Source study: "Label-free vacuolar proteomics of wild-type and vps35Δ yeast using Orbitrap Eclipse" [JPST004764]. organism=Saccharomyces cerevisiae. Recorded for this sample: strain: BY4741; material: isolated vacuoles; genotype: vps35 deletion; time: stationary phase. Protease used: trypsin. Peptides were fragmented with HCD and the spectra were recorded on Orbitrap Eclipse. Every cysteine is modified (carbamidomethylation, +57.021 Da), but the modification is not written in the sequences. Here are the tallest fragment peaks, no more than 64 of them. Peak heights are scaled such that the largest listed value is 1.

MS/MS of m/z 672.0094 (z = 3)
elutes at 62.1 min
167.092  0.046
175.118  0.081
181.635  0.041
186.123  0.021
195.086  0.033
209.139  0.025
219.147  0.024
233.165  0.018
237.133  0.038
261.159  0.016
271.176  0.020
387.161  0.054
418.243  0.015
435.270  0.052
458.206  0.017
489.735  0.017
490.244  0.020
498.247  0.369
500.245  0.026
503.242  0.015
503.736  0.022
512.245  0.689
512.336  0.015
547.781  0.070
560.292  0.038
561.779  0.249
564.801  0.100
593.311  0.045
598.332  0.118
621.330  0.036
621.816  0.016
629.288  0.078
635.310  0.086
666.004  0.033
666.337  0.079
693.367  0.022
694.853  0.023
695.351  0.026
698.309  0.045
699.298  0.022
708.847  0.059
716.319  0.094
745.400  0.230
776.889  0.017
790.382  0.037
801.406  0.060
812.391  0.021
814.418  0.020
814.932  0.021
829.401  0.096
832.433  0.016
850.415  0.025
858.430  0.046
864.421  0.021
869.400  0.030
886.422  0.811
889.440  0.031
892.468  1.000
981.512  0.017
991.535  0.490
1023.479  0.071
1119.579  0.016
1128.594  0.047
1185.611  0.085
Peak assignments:
167.092: internal-GH-CO
175.118: y1+
195.086: internal-GH
209.139: internal-HV-CO
233.165: internal-FL-CO
237.133: internal-HV
261.159: internal-FL
271.176: y2-NH3+
387.161: b3+
418.243: y3-NH3+
435.270: y3+
458.206: internal-FFY
500.245: b4+
503.242: b9-H2O++
503.736: b9-NH3++
512.245: b9++
561.779: b10++
564.801: y8++
593.311: y9++
598.332: y4+
629.288: b5+
635.310: b11++
666.004: precursor-H2O+++
666.337: precursor-NH3+++
693.367: y11++
698.309: b6-H2O+
699.298: b6-NH3+
708.847: b12++
716.319: b6+
745.400: y5+
790.382: b13++
801.406: a7+
829.401: b7+
858.430: a8+
869.400: b8-NH3+
886.422: b8+
892.468: y6+
991.535: y7+
1023.479: b9+
1128.594: y8+
1185.611: y9+
Suggested sequence: RDDLESLGHVFFYFLR - 99%
Formula: C95H136N24O25
Monoisotopic mass: 2013.0108 Da
Error: -2.2 ppm
Cleavages seen: 12 of 15
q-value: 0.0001
Stretches of unproven order: R1-D3, F14-L15